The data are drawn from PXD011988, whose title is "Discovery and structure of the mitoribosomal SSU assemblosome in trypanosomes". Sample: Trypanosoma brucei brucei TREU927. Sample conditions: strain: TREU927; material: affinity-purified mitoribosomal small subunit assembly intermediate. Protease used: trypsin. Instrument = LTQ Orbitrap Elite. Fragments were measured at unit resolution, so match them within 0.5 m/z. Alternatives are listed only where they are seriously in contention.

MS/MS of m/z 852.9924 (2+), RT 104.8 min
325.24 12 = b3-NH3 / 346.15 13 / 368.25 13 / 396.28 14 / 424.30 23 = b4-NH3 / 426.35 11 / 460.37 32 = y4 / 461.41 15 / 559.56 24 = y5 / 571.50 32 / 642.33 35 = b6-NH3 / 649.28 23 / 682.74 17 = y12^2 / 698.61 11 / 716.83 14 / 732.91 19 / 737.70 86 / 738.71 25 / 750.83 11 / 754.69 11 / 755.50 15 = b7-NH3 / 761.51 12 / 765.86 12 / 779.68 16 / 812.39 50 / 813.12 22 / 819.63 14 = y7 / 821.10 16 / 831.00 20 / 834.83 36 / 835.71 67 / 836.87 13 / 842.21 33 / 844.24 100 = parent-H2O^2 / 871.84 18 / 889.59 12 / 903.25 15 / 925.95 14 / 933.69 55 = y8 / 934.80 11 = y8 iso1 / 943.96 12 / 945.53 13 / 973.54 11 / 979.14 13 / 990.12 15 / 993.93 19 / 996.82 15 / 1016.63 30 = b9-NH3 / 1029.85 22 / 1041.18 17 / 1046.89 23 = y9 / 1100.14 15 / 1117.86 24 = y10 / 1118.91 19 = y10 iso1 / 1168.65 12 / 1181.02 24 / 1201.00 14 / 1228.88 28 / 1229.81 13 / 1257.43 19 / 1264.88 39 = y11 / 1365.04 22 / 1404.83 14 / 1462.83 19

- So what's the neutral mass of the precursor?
  1703.970 Da; that is (m/z − 1.00728) times 2.

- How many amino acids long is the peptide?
  The peptide is 15 residues long.

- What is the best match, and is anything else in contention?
  - QNVVM[Oxidation]AINFLVSLLK (confident)

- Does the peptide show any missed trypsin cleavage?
  Missed sites: 0.

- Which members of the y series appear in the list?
  y4, y5, y7, y8, y9, y10, y11 and y12.